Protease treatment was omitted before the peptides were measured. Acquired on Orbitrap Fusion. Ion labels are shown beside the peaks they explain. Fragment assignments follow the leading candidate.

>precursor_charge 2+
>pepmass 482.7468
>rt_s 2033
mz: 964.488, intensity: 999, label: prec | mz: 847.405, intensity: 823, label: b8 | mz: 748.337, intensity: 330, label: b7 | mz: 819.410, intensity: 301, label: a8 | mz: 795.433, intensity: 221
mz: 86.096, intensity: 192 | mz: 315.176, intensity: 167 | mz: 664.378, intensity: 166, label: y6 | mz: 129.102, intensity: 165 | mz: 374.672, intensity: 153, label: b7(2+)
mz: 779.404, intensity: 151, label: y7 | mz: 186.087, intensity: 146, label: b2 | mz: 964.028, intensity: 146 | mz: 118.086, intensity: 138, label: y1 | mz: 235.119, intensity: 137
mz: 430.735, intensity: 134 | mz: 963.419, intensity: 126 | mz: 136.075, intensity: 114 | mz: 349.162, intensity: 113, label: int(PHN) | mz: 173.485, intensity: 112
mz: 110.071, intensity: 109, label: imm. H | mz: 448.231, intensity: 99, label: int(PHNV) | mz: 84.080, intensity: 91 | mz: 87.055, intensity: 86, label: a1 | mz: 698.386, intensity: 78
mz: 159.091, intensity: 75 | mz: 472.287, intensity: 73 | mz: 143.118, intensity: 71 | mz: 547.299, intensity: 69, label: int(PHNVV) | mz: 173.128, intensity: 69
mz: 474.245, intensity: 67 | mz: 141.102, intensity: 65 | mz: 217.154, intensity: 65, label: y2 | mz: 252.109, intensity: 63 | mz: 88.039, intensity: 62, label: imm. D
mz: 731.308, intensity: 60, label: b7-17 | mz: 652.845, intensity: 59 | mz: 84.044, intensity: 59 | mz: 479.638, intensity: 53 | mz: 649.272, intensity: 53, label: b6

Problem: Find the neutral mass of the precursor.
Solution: Evaluating 2 × (m/z − 1.00728) gives 963.479 Da.

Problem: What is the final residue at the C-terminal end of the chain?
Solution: Residue: valine (V).

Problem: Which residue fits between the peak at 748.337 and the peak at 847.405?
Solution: A gap of 99.068 fits valine (V), residue mass 99.068.

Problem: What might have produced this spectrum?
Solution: {"NADPHNVVV": "99%"}